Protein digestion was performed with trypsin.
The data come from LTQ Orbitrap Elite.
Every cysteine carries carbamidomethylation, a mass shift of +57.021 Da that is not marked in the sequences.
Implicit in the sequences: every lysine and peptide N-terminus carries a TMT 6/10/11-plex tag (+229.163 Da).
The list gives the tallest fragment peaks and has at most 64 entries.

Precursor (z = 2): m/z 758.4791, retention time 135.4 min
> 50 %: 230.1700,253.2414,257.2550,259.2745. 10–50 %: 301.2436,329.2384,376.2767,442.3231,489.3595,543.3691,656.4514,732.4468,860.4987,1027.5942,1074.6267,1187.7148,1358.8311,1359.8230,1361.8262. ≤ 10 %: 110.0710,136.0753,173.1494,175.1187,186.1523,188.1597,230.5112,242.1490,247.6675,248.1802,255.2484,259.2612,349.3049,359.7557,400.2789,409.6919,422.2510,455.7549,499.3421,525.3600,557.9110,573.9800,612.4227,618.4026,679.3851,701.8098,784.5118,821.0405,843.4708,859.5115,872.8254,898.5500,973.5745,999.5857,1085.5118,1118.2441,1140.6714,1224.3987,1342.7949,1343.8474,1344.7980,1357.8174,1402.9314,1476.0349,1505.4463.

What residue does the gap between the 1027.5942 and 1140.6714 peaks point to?
The spacing of 113.0772 matches leucine or isoleucine (L/I), whose residue mass is 113.0841.

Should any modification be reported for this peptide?
None to report.

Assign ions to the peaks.
y1 at 376.2767, y2 at 489.3595, y3 at 618.4026, y4 at 732.4468, y5 at 860.4987, y6 at 973.5745, y7 at 1074.6267, y8 at 1187.7148, b1 at 329.2384, b2 at 442.3231, b3 at 543.3691, b4 at 656.4514, b5 at 784.5118, b6 at 898.5500, b7 at 1027.5942, b8 at 1140.6714, y5-NH3 at 843.4708, b3-H2O at 525.3600, a1 at 301.2436, cleaved tag at 230.1700

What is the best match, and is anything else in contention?
VLTLQNELK, 0.99

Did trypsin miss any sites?
Count: 0.

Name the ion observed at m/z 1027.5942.
At m/z 1027.5942: b7, corresponding to the first 7 residues (VLTLQNE), charge 1+.

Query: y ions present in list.
y1, y2, y3, y4, y5, y6, y7 and y8.

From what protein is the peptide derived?
Protein fantom (MGAL_10B072550, A0A8B6C3X4), residues 316 to 324.